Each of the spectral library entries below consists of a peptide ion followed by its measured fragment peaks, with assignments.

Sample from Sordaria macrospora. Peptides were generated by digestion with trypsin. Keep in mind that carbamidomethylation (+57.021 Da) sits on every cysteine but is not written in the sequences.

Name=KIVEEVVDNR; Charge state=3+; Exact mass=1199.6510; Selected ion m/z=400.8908
84.0440 <19> [Imm-E-H2O] 84.0810 <49> [Imm-K-NH3] 86.0966 <46> [Imm-L/I]
102.0552 <25> [Imm-E] 110.0715 <9> 120.0809 <21>
129.1023 <42> 130.0497 <4> 130.0861 <7>
136.0757 <5> 147.1131 <10> 158.0931 <2> [y1-NH3]
171.1489 <4> 175.1187 <14> [y1] 183.1488 <5>
195.1132 <3> 197.1652 <4> 213.1236 <6>
214.1917 <2> [a2] 229.1180 <4> [int(VE)] 241.0823 <2> [int(EE-H2O)]
252.1324 <5> [y4++] 255.1095 <2> 259.0930 <2> [int(EE)]
268.1068 <3> 272.1356 <16> [y2-NH3] 285.1336 <12>
289.1608 <100> [y2] 313.2590 <4> [a3] 323.2432 <2> [b3-H2O]
328.1968 <7> 335.6979 <3> 341.2545 <6> [b3]
343.2357 <2> 353.2165 <2> 358.1613 <13> [int(VEE)]
370.1359 <2> 387.1592 <4> [y3-NH3] 398.2170 <3>
404.1880 <65> [y3] 418.9967 <2> 424.2949 <2>
441.2817 <4> 442.3015 <3> [a4] 452.2859 <5> [b4-H2O]
457.2276 <5> [int(VEEV)] 470.2999 <11> [b4] 471.2441 <3> [int(IVEE)]
503.2558 <68> [y4] 553.3361 <2> 559.3541 <3>
571.3509 <9> 574.3116 <2> 581.3306 <10> [b5-H2O]
593.3262 <2> 599.3401 <37> [b5] 602.3262 <10> [y5]
606.3120 <3> 649.4373 <5> 658.3279 <2>
670.4080 <7> [a6] 680.3970 <6> [b6-H2O] 698.4076 <20> [b6]
1187.6510 <4>
Probability: 99%

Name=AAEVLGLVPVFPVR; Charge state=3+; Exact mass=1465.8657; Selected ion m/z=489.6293
115.0869 <6> [a2] 120.0810 <4> [Imm-F] 143.0815 <8> [b2]
169.1333 <27> [int(VP-CO)] 171.1126 <3> [int(LG)] 175.1190 <7> [y1]
185.1647 <2> [int(VL-CO)] 197.1283 <19> [int(VP)] 201.0878 <2> [int(AE)]
201.1230 <2> [int(EV-CO)] 213.1595 <2> [int(VL)] 229.1179 <2> [int(EV)]
242.1505 <2> 270.1809 <4> [int(VLG)] 272.1242 <8> [b3]
284.1965 <6> [int(LGL)] 300.1544 <4> [int(AEV)] 340.1858 <2>
341.2187 <2> 343.1984 <2> [a4] 354.2134 <7> [y3-NH3]
355.2307 <1> 355.2741 <2> 357.7195 <23> [y6++]
371.1922 <5> [b4] 371.2406 <17> [y3] 381.2120 <3>
383.2690 <3> 399.2252 <2> [int(EVLG)] 409.2813 <1> [int(LVPV)]
412.2567 <2> 424.2190 <1> 425.2398 <2>
428.2130 <2> 439.2540 <5> 442.2270 <4>
452.2483 <3> 470.2591 <2> 484.2739 <3> [b5]
494.2992 <2> 496.2775 <4> 501.2848 <4> [y4-NH3]
510.2935 <1> 512.3107 <2> 513.3020 <4> [a6]
518.3083 <56> [y4] 523.2937 <3> 538.3258 <2>
541.2971 <15> [b6] 552.3445 <2> 555.3095 <3>
583.3454 <3> 609.3575 <3> 617.3778 <23> [y5]
621.4097 <1> 626.3889 <4> [a7] 636.3727 <2> [b7-H2O]
654.3829 <10> [b7] 687.3839 <5> 697.3964 <3> [y6-NH3]
714.4290 <100> [y6] 813.4913 <3> [y7] 827.4698 <2>
983.6060 <3> [y9]
Probability: 99%

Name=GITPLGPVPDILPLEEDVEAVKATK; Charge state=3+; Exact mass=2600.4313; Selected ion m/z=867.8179
183.1489 <18> [int(PL-CO)] 197.1275 <2> [int(PV)] 211.1432 <9> [int(PL)]
213.0865 <7> [int(PD)] 226.1546 <3> 227.1379 <2>
254.1498 <5> [b3-H2O] 268.1654 <9> [int(PLG)] 272.1599 <7> [b3]
298.1751 <2> 312.1910 <2> [int(ITP)] 319.1960 <6> [y3]
325.1864 <4> 326.1694 <19> [int(PDI)] 340.1846 <5> [int(PLE)]
369.2112 <2> [b4] 411.2590 <5> 436.2914 <7>
439.2548 <9> [int(PDIL)] 447.2902 <8> [y4] 464.2860 <19> [b5-H2O]
469.2253 <3> [int(PLEE)] 521.3060 <6> [b6-H2O] 539.3174 <4> [b6]
546.3597 <3> [y5] 584.2568 <9> [int(PLEED)] 617.3962 <8> [y6]
635.3735 <2> [int(PVPDIL)] 664.4041 <2> 676.3661 <8>
692.3918 <5> 715.3807 <4> 746.4419 <8> [y7]
747.4344 <3> 777.4207 <6> 777.7671 <10>
789.4500 <12> 845.5029 <9> [y8] 883.3978 <3>
890.4908 <5> 902.5322 <24> 960.5402 <6> [y9]
961.5303 <3> 982.4682 <4> 1003.5770 <6>
1032.5573 <3> 1060.5916 <4> [b11] 1061.0823 <10>
1089.5692 <10> [y10] 1165.6414 <2> [y22++] 1166.1469 <11>
1166.6279 <3> 1181.5909 <3> 1218.6210 <15> [y11]
1331.6750 <4> 1332.7012 <3> 1410.7229 <2> [y13-H2O]
1411.7437 <3> [y13-NH3] 1428.7587 <100> [y13] 1541.8315 <11> [y14]
1655.9045 <2> 1866.0081 <5> 1866.9965 <65> [y17]
1867.9700 <3>
Probability: 99%

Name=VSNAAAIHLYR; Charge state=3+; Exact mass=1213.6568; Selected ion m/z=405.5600
84.0804 <5> 86.0966 <25> [Imm-L/I] 87.0557 <8> [Imm-N]
88.0395 <4> 110.0715 <12> [Imm-H] 111.0918 <5>
115.0506 <6> 120.0808 <24> 129.1024 <7>
141.0663 <4> 141.1023 <4> 143.0818 <8> [int(AA)]
157.0611 <7> 158.0923 <20> [y1-NH3] 159.1128 <42> [a2]
173.1284 <6> 175.1188 <24> [y1] 184.0714 <5> [int(SN-H2O)]
185.0556 <6> 186.0870 <16> [int(NA)] 187.1075 <20> [b2]
201.1239 <6> 202.0819 <41> [int(SN)] 214.1190 <7> [int(AAA)]
219.1490 <26> 228.0970 <5> 229.1656 <4>
240.0978 <7> 251.1499 <8> [int(IH)] 256.0930 <7>
257.1250 <13> [int(NAA)] 273.1191 <31> [int(SNA)] 294.6661 <25> [y4++]
299.1352 <14> 322.1872 <5> [int(AIH)] 327.1284 <10>
328.1602 <9> [int(NAAA)] 338.1817 <18> [y2] 344.1548 <6> [int(SNAA)]
351.2093 <7> [y5++] 356.1774 <3> 386.7263 <13> [y6++]
389.2499 <6> 398.1660 <5> 415.1932 <9>
422.2458 <19> [y7++] 451.2657 <35> [y3] 457.7664 <12> [y8++]
500.2826 <22> 514.7831 <3> [y9++] 549.7867 <3> [y10-NH3++]
558.3006 <9> [y10++] 564.2808 <32> 571.3007 <6> [y4-NH3]
588.3250 <96> [y4] 647.3501 <19> 701.4094 <66> [y5]
711.3502 <29> 772.4462 <100> [y6] 782.4241 <6>
843.4814 <74> [y7] 853.4595 <4> 869.4707 <3>
914.5220 <27> [y8]
Probability: 99%

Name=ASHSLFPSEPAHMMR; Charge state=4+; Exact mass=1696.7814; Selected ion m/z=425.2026
120.0766 <47> 126.0552 <2> 141.1022 <2> [int(PA-CO)]
157.0967 <5> [int(PS-CO)] 167.0815 <9> [int(PS-H2O)] 169.0969 <1> [int(PA)]
171.0763 <2> 173.1288 <2> 175.1190 <6> [y1]
185.0917 <6> [int(PS)] 189.0867 <5> [int(SE-CO)] 199.0718 <1> [int(SE-H2O)]
207.0879 <2> [int(SH-H2O)] 217.0813 <5> [int(SE)] 225.0982 <6> [int(SH)]
260.1136 <2> 268.1295 <1> 278.1239 <2> [b3-H2O]
296.1251 <12> [int(PSE-H2O)] 299.6560 <1> 301.7998 <1>
306.1574 <6> [y2] 308.6674 <1> 312.1292 <2> [int(SHS)]
314.1350 <5> [int(PSE)] 323.1511 <2> [y5++] 352.8322 <2>
365.1567 <11> [b4-H2O] 372.1786 <1> 380.1714 <2>
383.1661 <8> [b4] 398.1828 <3> 437.1987 <15> [y3]
450.2448 <3> 460.2276 <2> 467.2011 <4>
468.2599 <10> 478.2404 <16> [b5-H2O] 484.7082 <3>
485.2105 <12> 496.2509 <11> [b5] 530.2338 <1>
552.2943 <2> 557.2266 <1> [y4-NH3] 570.3012 <8>
572.2856 <1> 574.2583 <24> [y4] 597.3121 <5>
615.3217 <19> [a6] 625.3075 <2> [b6-H2O] 643.3169 <7> [b6]
645.2972 <11> [y5] 725.3184 <3> [y6-NH3] 742.3476 <100> [y6]
853.3646 <11> 871.3961 <10> [y7] 940.4137 <2> [y8-H2O]
958.4229 <28> [y8] 968.4083 <10> 1055.4746 <26> [y9]
Probability: 99%

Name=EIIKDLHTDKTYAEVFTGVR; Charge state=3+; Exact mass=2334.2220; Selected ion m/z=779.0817
175.1149 <11> 197.1273 <5> 215.1385 <37> [a2]
226.1181 <4> 237.1217 <3> 242.1837 <5> [int(IK)]
243.1336 <25> [b2] 284.1226 <5> 301.8351 <3>
331.2052 <4> [y3] 432.2549 <8> [y4] 449.2354 <5>
579.3265 <29> [y5] 582.2472 <5> 599.3323 <5> [b5]
637.7831 <7> 666.2979 <6> 678.3951 <25> [y6]
709.3283 <16> 719.3094 <8> 720.3029 <6>
723.3167 <5> 729.8769 <4> 737.3179 <42>
767.3986 <4> 770.3469 <10> 773.4121 <13> [precursor-NH3+++]
807.4373 <36> [y7] 820.3755 <100> 831.4570 <5> [b7-H2O]
834.3679 <3> 849.4781 <4> [b7] 860.4353 <5> [y15-NH3++]
869.4376 <5> 878.4707 <47> [y8] 889.4454 <7>
917.9467 <3> [y16-NH3++] 926.9630 <10> 951.5211 <3>
957.4327 <18> 991.0138 <13> 1028.4661 <3>
1029.4734 <10> 1041.5342 <45> [y9] 1047.0537 <4> [y18++]
1047.5551 <22> [b9-H2O] 1056.4644 <5> 1065.5598 <3> [b9]
1115.4847 <5> 1116.5079 <15> 1124.5557 <3> [y10-H2O]
1142.5825 <37> [y10] 1175.6432 <6> [b10-H2O] 1187.5194 <4>
1258.6659 <7> 1270.6289 <5> 1270.6659 <4> [y11]
1271.6461 <5> 1274.5593 <5> 1294.6908 <4> [b11]
1385.6680 <9> 1403.5917 <4> 1486.7284 <8> [y13]
1623.8009 <4> [y14]
Probability: 99%